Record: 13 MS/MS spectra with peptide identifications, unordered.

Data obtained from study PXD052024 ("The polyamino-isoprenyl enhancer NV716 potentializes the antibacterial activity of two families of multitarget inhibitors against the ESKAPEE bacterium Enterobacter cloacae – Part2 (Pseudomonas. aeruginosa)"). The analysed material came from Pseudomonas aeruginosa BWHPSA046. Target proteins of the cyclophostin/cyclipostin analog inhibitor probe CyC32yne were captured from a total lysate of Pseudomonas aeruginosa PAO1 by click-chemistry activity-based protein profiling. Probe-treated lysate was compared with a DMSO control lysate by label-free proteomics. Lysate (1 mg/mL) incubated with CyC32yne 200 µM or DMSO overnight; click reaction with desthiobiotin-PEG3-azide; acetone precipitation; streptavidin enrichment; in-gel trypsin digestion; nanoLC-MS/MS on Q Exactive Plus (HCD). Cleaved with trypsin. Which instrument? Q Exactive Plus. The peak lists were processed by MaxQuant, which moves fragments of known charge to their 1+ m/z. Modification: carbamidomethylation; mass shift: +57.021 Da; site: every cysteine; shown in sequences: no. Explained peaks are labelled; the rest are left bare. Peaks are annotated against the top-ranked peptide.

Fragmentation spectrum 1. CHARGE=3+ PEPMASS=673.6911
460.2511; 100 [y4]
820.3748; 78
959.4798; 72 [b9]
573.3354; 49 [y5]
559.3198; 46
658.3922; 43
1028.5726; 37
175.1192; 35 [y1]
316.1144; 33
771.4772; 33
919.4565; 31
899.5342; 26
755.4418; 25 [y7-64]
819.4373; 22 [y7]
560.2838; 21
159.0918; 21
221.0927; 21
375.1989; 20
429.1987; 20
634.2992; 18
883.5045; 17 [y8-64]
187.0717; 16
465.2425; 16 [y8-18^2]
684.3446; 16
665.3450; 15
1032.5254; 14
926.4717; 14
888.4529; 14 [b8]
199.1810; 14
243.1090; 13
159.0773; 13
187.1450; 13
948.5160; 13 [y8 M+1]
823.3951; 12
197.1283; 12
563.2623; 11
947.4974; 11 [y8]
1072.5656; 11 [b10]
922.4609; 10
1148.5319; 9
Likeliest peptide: TDFKPVAEALQM(+15.99)VLPSTR (very likely, 90%)
Mods: oxidation on M12 | Calculated mass: 2018.0507 Da | Error: +0.4 ppm

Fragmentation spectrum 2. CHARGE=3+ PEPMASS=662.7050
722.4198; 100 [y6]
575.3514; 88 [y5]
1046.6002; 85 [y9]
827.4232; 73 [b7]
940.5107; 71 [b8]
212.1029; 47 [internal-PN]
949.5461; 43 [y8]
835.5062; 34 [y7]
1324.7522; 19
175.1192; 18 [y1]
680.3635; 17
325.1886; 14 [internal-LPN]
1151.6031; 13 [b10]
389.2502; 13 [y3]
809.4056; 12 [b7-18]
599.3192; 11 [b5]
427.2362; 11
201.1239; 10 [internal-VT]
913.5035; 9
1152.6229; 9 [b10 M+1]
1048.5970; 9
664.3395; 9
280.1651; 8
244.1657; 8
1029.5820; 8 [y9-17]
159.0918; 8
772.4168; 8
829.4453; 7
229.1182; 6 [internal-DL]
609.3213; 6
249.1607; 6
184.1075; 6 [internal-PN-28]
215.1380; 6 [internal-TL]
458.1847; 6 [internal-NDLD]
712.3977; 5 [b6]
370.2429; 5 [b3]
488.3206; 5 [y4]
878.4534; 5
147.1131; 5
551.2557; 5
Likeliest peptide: KQLNDLDLPNLFSVTLR (near certain, 99%)
Mods: none | Calculated mass: 1985.0946 Da | Error: -0.7 ppm

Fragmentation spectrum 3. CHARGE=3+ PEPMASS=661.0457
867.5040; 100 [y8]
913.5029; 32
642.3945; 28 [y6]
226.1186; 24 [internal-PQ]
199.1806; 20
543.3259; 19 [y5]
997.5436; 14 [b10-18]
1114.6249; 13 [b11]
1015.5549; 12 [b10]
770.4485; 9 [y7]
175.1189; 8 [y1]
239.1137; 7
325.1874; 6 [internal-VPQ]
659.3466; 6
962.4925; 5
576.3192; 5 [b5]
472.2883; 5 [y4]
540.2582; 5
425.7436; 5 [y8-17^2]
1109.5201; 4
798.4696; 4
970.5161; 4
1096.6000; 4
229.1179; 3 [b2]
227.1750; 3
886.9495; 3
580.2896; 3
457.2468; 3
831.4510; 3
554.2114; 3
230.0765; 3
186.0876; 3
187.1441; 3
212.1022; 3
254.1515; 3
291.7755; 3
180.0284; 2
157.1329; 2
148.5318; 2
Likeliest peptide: VELPHPLAGTVPQVASPIR (near certain, 99%)
Mods: none | Calculated mass: 1980.1156 Da | Error: -0.2 ppm

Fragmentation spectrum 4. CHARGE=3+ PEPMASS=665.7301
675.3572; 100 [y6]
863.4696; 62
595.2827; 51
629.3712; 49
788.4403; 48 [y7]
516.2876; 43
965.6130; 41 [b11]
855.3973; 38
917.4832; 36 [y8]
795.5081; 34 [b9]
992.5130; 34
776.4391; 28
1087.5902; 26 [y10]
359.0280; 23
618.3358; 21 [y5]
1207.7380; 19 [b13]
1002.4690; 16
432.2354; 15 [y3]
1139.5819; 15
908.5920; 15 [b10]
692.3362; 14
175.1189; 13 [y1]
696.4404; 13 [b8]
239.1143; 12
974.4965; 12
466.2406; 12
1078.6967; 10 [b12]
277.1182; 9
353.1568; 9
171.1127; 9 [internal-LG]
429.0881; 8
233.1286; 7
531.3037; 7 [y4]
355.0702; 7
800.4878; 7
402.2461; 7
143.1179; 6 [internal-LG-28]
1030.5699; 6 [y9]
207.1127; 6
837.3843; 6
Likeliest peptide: KLGVIGAGVIGLELGSVWAR (near certain, 99%)
Mods: none | Calculated mass: 1994.1677 Da | Error: +0.4 ppm

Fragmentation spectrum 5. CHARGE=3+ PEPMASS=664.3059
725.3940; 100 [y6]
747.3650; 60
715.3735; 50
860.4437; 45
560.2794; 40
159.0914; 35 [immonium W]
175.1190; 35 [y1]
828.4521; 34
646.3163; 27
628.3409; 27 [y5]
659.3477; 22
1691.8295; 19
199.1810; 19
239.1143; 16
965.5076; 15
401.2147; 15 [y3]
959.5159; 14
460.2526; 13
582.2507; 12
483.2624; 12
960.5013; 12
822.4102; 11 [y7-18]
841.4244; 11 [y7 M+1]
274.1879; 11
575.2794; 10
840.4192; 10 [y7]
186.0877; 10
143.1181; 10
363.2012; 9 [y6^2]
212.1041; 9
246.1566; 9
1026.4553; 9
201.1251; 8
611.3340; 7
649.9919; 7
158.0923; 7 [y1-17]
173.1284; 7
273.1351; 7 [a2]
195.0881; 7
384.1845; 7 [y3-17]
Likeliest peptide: NWQCGTLQYDPNLPER (very likely, 90%)
Mods: only the fixed ones | Calculated mass: 1989.9003 Da | Error: -2.2 ppm

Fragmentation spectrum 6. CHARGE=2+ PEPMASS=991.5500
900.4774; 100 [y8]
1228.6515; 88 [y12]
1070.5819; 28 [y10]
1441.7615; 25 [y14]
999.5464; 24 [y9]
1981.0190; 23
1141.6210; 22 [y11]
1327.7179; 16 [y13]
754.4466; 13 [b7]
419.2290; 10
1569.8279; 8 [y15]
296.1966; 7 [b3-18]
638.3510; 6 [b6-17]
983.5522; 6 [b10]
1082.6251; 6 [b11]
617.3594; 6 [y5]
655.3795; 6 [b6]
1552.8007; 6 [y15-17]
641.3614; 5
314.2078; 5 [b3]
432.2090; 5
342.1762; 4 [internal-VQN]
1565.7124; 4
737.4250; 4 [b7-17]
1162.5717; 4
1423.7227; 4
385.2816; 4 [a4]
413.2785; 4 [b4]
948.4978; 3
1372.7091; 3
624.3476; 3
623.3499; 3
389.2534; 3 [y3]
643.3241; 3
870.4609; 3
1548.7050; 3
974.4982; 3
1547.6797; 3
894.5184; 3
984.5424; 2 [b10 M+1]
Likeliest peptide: ISLVQNVSAAVPADLDTLR (near certain, 99%)
Mods: none | Calculated mass: 1981.0844 Da | Error: +0.5 ppm

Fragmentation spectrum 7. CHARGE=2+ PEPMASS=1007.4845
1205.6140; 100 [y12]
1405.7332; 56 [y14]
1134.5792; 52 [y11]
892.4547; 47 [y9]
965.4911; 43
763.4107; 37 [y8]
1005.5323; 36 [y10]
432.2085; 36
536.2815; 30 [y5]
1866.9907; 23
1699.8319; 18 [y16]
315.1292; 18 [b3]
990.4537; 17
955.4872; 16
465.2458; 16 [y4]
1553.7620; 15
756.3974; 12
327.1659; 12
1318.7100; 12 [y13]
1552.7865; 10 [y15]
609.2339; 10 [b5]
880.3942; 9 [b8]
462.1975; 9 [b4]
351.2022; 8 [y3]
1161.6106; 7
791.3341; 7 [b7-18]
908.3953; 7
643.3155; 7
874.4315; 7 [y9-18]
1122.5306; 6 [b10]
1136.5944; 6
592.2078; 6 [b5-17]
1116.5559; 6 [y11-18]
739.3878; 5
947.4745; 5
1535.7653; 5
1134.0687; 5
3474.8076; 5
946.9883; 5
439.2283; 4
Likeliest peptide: NAEFM(+15.99)SLAEIEGGIANFGK (near certain, 99%)
Mods: oxidation on M5 | Calculated mass: 2012.9513 Da | Error: +1.5 ppm

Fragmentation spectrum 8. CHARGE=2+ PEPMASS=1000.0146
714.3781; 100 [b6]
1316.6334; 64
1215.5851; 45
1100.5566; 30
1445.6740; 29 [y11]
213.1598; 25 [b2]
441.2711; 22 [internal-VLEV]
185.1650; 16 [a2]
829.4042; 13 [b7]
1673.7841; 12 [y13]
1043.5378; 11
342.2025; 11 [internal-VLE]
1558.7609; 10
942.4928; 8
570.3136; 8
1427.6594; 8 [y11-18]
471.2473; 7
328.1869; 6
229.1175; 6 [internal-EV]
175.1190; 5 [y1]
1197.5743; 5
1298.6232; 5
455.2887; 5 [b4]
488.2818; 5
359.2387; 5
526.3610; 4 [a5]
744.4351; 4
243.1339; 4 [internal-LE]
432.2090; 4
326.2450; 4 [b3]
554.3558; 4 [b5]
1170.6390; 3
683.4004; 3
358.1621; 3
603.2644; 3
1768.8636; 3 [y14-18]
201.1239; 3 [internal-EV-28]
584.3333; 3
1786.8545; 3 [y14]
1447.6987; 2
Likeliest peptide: LVLEVCDRFGLYLMDR (very likely, 90%)
Mods: only the fixed ones | Calculated mass: 1998.0067 Da | Error: +4.0 ppm

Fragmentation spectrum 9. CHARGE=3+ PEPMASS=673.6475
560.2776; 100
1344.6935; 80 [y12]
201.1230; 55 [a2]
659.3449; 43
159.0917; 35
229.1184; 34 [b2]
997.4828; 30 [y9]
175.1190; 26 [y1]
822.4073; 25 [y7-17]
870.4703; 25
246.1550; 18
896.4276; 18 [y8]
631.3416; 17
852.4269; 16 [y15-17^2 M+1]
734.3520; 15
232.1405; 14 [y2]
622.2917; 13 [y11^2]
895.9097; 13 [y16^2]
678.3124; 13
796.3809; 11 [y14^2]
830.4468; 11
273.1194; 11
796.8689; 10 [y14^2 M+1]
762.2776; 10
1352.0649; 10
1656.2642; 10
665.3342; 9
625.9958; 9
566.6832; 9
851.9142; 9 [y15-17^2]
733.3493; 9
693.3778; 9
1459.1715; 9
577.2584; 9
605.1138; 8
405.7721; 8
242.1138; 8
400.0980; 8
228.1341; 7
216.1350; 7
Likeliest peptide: DLAQSCTFVTGHLQNDGR (very likely, 90%)
Mods: only the fixed ones | Calculated mass: 2017.9276 Da | Error: -3.4 ppm

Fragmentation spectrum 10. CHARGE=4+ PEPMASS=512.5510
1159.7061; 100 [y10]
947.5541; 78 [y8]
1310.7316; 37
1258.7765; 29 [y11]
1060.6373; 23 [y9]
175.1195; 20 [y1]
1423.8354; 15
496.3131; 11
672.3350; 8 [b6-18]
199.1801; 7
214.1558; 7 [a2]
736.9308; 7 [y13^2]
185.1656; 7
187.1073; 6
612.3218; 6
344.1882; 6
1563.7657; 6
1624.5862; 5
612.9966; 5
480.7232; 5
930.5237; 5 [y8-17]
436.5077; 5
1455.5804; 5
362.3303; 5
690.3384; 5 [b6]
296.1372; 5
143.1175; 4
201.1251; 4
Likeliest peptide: QIYGLDVVVIPTHRPIAR (very likely, 90%)
Mods: none | Calculated mass: 2046.1738 Da | Error: +0.5 ppm

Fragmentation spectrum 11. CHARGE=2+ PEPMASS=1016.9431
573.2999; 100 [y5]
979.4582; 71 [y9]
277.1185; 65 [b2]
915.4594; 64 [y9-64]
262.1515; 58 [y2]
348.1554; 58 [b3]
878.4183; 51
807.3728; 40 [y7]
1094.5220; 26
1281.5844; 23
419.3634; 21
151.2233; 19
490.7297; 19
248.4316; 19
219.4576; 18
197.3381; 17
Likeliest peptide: FEAFDDESLTASM(+15.99)PVDSR (very likely, 90%)
Mods: oxidation on M13 | Calculated mass: 2031.8732 Da | Error: -0.7 ppm

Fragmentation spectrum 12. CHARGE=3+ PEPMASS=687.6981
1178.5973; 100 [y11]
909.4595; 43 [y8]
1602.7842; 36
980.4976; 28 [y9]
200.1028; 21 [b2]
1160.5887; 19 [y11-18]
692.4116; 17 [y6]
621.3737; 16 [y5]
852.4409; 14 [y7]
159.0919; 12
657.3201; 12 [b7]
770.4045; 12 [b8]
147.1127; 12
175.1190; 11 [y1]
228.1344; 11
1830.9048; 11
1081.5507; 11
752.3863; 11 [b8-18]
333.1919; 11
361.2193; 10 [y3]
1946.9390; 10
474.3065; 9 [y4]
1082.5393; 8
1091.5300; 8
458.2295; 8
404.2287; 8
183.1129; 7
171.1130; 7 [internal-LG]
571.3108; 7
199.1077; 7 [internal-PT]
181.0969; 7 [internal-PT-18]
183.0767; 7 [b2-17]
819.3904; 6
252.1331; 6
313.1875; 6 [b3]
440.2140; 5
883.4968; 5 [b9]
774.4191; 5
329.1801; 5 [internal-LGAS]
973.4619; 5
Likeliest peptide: AQLGASEILPTAGCAFISVR (near certain, 99%)
Mods: only the fixed ones | Calculated mass: 2060.0725 Da | Error: +0.0 ppm

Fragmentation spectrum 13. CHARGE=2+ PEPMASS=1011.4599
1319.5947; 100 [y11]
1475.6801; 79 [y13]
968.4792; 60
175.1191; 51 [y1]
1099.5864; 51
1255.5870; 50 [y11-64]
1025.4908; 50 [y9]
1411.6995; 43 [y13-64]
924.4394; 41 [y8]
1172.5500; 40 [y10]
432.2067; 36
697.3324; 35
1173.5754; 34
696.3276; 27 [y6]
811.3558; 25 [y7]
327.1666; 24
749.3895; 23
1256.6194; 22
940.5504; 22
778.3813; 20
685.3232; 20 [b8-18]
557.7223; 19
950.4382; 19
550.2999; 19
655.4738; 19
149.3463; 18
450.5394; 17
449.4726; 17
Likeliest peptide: SETGTAGVM(+15.99)FTLDTESGFR (very likely, 90%)
Mods: oxidation on M9 | Calculated mass: 2020.9048 Da | Error: +0.2 ppm